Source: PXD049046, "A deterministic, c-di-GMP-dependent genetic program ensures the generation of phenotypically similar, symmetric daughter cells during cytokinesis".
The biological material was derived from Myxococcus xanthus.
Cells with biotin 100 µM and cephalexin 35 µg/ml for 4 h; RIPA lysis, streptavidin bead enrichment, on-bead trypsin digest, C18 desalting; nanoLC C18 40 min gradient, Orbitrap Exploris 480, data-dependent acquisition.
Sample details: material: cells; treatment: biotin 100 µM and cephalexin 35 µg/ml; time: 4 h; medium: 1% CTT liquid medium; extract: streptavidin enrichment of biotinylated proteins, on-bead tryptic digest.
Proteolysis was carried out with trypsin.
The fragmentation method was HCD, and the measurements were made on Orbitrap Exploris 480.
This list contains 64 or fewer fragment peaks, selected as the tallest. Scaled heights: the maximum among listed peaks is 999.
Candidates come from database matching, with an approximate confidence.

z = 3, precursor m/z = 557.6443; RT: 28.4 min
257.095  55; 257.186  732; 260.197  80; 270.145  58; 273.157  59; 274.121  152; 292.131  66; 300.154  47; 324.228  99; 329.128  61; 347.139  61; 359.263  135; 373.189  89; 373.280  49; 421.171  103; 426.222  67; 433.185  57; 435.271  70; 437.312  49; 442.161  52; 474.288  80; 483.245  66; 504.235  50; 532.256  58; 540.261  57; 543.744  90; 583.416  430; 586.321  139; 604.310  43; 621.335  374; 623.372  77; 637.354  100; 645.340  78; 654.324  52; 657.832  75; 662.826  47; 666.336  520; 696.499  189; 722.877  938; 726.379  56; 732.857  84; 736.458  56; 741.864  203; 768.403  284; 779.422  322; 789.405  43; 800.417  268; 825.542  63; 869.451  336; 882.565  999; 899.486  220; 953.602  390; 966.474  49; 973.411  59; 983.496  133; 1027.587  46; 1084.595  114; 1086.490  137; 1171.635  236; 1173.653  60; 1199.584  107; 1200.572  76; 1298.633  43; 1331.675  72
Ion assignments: 273.16 [int. SGK]; 359.26 [y3]; 433.19 [int. C(+57.02)SGK]; 442.16 [int. YYD]; 474.29 [y4]; 586.32 [y10^2]; 637.35 [y5]; 666.34 [y11^2]; 722.88 [y12^2]; 779.42 [y13^2]; 800.42 [y6]; 899.49 [y7]; 1027.59 [y8]; 1084.60 [y9]; 1171.64 [y10]; 1331.68 [y11]
Best match: LLLC(+57.02)SGKVYYDLVK
How sure: 0.99
Other candidates: none
Formula: C78H127N17O21S
Monoisotopic mass: 1669.9113 Da
Error: -0.1 ppm
Matched intensity: 33%
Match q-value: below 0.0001
Residues whose order the peaks leave open: L12-K14
Another precursor seems to contribute: MNTFGELFR, 2+, precursor 557.77. Ions: 347.14 [b3]; 435.27 [y3]; 621.34 [y5]; 768.40 [y6]; 869.45 [y7]; 983.50 [y8]